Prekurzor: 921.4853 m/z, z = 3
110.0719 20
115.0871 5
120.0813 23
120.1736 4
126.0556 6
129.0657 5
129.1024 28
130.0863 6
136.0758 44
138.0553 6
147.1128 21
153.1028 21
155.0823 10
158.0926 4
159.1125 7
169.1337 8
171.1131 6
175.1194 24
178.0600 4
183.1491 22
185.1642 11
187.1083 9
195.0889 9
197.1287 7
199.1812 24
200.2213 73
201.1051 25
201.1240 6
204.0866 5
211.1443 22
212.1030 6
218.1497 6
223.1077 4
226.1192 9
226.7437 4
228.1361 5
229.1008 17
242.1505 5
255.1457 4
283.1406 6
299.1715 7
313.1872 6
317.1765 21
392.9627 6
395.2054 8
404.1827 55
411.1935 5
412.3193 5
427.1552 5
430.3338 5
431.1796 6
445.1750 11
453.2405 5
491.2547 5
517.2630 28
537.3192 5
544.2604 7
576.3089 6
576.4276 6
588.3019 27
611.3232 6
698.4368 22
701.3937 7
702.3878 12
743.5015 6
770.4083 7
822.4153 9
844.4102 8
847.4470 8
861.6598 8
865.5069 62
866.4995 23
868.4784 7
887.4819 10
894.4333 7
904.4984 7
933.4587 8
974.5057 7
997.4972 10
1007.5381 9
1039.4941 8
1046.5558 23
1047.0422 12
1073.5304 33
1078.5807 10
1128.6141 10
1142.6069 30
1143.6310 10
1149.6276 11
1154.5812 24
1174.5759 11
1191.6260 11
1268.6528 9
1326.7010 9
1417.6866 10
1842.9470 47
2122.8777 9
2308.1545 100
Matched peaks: 147.11 [y1 +K]; 218.15 [y2 +A]; 847.45 [y15(2+)]; 1046.56 [y19(2+)]; 2308.15 [y21 +SE]; 1154.58 [y21(2+)]; 1268.65 [y23(2+) +PM]; 770.41 [b7]; 129.10 [y1-18]; 130.09 [y1-17]; 201.12 [y2-17]; 199.18 [a2]; 110.07 [imm(H)]
Best hit: ILPMSEVDALIAEHDRLEALAEQAK (prob. 0.90)
Theoretical neutral mass: 2761.4320 Da | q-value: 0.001 | Taxon: Apis mellifera | Precursor neutral mass: 2761.434 Da

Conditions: Sample from Apis mellifera. Protease for the digest: trypsin. The instrument used was Q Exactive.